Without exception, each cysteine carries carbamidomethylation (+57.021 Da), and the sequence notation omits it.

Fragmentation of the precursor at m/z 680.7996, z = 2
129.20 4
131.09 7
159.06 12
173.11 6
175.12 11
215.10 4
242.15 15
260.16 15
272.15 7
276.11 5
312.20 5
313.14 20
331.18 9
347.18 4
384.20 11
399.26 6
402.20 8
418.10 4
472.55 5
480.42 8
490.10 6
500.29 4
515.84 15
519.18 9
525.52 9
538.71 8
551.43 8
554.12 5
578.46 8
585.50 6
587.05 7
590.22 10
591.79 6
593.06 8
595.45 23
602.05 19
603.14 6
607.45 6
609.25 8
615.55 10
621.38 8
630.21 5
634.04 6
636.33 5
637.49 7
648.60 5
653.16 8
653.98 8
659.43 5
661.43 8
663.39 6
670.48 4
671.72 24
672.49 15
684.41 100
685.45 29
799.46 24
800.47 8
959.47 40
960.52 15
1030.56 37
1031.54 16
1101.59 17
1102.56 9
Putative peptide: SATAACDPSTSHR
Estimated confidence: 99%
Modifications: only the fixed ones; Mass error: +0.7 ppm; Share of listed intensity explained: 67%; Protein match: Centrosomal protein of 44 kDa (TGME49_313790, S8G2T0); Measured neutral mass: 1359.585 Da; Order taken from the database: P8-S9
Matched peaks: 175.12 (y1) | 312.20 (y2) | 399.26 (y3) | 500.29 (y4) | 684.41 (y6) | 799.46 (y7) | 959.47 (y8) | 480.42 (y8(2+)) | 1030.56 (y9) | 515.84 (y9(2+)) | 1101.59 (y10) | 551.43 (y10(2+)) | 602.05 (y11(2+)) | 637.49 (y12(2+)) | 159.06 (b2) | 260.16 (b3) | 331.18 (b4) | 402.20 (b5) | 242.15 (b3-H2O) | 313.14 (b4-H2O) | 384.20 (b5-H2O) | 659.43 (b7-H2O) | 131.09 (a2) | 671.72 (prec-H2O(2+)) | 685.45 (y6 13C) | 800.47 (y7 13C) | 960.52 (y8 13C) | 1031.54 (y9 13C) | 1102.56 (y10 13C)

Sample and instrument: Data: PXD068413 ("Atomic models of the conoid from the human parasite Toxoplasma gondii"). The analysed material came from Toxoplasma gondii. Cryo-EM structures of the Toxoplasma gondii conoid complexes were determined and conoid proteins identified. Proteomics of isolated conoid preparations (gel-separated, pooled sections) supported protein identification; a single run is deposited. Digestion of the proteins employed trypsin. Data were collected on Orbitrap Eclipse. Low-resolution MS/MS; allow 0.5 m/z on fragment masses.